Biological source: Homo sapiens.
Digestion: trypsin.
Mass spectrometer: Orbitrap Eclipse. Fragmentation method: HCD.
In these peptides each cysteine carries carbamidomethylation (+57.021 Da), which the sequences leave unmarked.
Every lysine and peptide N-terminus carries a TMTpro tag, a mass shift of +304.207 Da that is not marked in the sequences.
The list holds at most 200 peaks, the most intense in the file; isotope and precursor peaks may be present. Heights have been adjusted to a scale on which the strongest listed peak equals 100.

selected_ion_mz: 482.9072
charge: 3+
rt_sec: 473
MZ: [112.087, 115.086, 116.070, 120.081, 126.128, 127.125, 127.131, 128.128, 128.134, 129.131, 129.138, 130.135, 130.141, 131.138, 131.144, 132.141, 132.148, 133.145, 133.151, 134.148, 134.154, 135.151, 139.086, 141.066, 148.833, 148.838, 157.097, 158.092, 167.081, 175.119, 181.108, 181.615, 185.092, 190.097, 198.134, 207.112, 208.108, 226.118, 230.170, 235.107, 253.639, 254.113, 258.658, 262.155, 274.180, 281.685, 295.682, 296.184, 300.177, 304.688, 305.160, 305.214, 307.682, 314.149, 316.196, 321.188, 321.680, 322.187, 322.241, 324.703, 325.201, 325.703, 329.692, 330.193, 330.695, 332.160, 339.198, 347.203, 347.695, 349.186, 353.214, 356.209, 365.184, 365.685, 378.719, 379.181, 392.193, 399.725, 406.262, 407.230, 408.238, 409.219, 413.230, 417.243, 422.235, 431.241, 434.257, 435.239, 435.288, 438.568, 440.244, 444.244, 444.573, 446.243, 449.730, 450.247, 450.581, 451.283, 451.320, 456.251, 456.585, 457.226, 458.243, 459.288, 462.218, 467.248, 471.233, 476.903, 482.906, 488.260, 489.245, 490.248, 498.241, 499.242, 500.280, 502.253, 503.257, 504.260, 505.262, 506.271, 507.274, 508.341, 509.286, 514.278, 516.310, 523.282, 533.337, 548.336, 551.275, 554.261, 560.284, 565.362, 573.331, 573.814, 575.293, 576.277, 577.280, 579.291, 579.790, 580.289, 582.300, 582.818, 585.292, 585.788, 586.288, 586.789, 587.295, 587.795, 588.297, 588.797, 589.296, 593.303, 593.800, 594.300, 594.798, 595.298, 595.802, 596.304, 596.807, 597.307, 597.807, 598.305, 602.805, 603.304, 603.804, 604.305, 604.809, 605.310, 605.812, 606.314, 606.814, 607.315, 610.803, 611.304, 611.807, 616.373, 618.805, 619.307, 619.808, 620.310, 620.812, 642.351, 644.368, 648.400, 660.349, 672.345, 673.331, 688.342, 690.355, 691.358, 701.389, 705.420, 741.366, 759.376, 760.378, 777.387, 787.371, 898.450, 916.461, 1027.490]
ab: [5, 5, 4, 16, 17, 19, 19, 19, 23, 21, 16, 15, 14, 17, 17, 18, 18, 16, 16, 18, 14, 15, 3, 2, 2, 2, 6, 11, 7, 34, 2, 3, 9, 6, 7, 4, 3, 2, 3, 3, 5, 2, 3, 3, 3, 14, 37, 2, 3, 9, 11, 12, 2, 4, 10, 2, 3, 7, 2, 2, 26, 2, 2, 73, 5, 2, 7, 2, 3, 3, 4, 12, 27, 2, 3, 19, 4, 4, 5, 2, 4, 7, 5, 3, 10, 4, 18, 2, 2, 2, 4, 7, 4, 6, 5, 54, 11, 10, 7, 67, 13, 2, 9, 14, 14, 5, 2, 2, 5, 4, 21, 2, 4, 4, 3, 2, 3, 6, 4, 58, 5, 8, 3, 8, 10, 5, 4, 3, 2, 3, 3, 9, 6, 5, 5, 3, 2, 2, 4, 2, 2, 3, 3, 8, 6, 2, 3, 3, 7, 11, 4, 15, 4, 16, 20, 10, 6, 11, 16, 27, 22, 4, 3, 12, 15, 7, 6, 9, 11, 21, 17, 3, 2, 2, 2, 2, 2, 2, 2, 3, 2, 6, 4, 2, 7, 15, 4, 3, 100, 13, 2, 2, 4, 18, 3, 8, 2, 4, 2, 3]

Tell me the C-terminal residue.
Arginine [R].

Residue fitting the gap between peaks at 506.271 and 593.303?
Delta = 87.032; match: serine (S) (residue mass 87.032).

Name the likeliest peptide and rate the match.
ERS(ph)PSPSFR
Confidence in the match: confident, 99%

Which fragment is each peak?
y6 (690.355), b3-H3PO4²⁺ (330.193), y4 (506.271), prec-H3PO4³⁺ (450.247), b2²⁺ (295.682), y1 (175.119), tag reporter (128.134), tag reporter (129.131), y4-NH3 (489.245), b3²⁺ (379.181), tag reporter (127.131), tag reporter (128.128), tag reporter (127.125), tag reporter (132.148), b1 (434.257), y7-H3PO4 (759.376), tag reporter (132.141), tag reporter (134.148), tag reporter (131.144), tag reporter (126.128), tag reporter (131.138), immonium F (120.081), tag reporter (133.145), tag reporter (133.151), tag reporter (129.138), tag reporter (130.135), y6-H2O (672.345), tag reporter (135.151), y5 (593.303), tag reporter (134.154), tag reporter (130.141), b5-H2O²⁺ (462.218), y6 isotope (691.358), tag ion (305.214), y2-NH3 (305.160), y1-NH3 (158.092), prec-H3PO4³⁺ isotope (450.581), b5-H3PO4²⁺ (422.235), y8-H3PO4²⁺ (458.243), internal-PS (185.092), b7-H3PO4²⁺ (514.278), y3 (409.219), internal-PS-H2O (167.081), y2 (322.187), internal-PS-CO (157.097), b2-NH3 (573.331), y4²⁺ (253.639), a1 (406.262), prec³⁺ (482.906), y4 isotope (507.274), immonium R-NH3 (112.087), b3-H3PO4²⁺ isotope (330.695), y5-H2O (575.293), y6-NH3 (673.331), y3-NH3 (392.193), y4-H2O (488.260), internal-SF-CO (207.112), internal-PSF-H2O (314.149), y5-NH3 (576.277), b7-H2O²⁺ (554.261), b4-H3PO4²⁺ (378.719), y7-H3PO4 isotope (760.378), internal-SF (235.107), internal-PSF (332.160), b2²⁺ isotope (296.184), y4-NH3 isotope (490.248), y5-NH3 isotope (577.280), prec-H2O³⁺ (476.903)

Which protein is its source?
Choline-phosphate cytidylyltransferase A (PCYT1A, P49585), residues 327 to 335.

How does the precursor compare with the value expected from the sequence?
The error is +0.6 ppm, given a calculated m/z of 482.9069.

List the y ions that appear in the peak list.
y1, y2, y3, y4, y5 and y6.